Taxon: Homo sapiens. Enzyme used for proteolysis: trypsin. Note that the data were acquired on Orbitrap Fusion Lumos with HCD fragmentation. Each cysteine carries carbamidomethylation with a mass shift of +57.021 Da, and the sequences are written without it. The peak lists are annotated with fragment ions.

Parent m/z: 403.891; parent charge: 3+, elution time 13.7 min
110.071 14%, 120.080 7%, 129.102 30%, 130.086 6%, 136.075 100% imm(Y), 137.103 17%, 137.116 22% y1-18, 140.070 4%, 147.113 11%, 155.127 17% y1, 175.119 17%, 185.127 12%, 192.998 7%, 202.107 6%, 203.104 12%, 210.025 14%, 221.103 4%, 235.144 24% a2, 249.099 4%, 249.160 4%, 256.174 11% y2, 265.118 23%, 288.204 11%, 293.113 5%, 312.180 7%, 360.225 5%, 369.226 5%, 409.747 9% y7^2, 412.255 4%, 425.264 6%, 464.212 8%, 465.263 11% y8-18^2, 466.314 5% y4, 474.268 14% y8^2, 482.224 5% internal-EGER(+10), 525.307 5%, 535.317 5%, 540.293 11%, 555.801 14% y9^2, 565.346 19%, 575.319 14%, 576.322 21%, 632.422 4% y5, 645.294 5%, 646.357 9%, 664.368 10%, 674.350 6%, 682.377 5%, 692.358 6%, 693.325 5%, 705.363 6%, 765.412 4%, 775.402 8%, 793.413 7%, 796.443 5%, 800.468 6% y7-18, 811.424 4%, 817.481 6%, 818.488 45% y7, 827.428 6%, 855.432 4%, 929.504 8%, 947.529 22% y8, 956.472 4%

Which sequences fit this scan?
VYEGER(+10)PLTK(+8) [99%]

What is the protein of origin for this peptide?
Endoplasmic reticulum chaperone BiP (HSPA5, P11021), residues 465 to 474.

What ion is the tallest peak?
The ion observed at m/z 136.075 is imm(Y). It represents the immonium ion of tyrosine.

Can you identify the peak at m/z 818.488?
The ion y7 accounts for m/z 818.488: the last 7 residues (GERPLTK), charge 1+.

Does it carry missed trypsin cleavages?
None.